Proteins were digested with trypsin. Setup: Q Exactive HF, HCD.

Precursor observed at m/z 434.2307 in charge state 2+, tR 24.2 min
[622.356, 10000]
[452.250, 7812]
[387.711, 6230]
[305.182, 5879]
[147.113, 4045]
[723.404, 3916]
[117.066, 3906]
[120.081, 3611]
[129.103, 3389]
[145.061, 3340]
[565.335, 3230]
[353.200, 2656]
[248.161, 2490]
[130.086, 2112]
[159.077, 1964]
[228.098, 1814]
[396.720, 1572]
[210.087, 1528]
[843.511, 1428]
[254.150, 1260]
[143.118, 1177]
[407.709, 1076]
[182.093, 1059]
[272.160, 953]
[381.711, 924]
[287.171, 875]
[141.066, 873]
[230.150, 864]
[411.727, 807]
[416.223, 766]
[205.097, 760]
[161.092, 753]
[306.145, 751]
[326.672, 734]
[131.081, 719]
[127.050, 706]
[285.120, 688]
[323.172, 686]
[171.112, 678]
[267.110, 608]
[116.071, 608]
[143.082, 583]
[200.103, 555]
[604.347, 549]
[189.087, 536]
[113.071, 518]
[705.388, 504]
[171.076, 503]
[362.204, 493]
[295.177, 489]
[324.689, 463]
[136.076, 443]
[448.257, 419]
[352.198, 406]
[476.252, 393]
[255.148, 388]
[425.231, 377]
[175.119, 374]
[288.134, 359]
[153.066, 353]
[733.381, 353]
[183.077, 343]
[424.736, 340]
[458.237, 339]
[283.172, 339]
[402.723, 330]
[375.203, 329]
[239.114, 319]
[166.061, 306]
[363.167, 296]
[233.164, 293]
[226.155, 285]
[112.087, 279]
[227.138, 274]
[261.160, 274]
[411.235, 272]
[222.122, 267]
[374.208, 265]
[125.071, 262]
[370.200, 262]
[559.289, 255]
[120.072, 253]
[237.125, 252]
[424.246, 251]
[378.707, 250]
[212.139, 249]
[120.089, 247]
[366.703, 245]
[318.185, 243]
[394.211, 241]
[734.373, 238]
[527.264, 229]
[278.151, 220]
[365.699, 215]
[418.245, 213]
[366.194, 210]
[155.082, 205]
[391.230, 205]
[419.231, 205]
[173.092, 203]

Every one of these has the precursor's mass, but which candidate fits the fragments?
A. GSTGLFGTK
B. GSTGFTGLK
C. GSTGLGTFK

Best fit: A
b and y ions matched: 10 for A, 7 for B and 8 for C.

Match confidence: near certain
Peak annotations:
622.356 y6
452.250 y4
305.182 y3
147.113 y1
723.404 y7
117.066 a2
120.081 F immonium
129.103 y1-H2O
145.061 b2
565.335 y5
353.200 y7-H2O 2+
248.161 y2
130.086 y1-NH3
159.077 internal-TG
228.098 b3-H2O
396.720 y8-H2O 2+
254.150 internal-TGL-H2O
143.118 internal-GL-CO
272.160 internal-TGL
287.171 y3-H2O
141.066 internal-TG-H2O
230.150 y2-H2O
205.097 internal-FG
161.092 internal-ST-CO
306.145 internal-FGT
131.081 internal-TG-CO
127.050 b2-H2O
285.120 b4-H2O
171.112 internal-GL
604.347 y6-H2O
189.087 internal-ST
705.388 y7-H2O
171.076 internal-ST-H2O
362.204 y7 2+
425.231 precursor-H2O 2+
288.134 internal-FGT-H2O
283.172 y5 2+
375.203 internal-GLFG
233.164 internal-LF-CO
261.160 internal-LF
419.231 internal-TGLF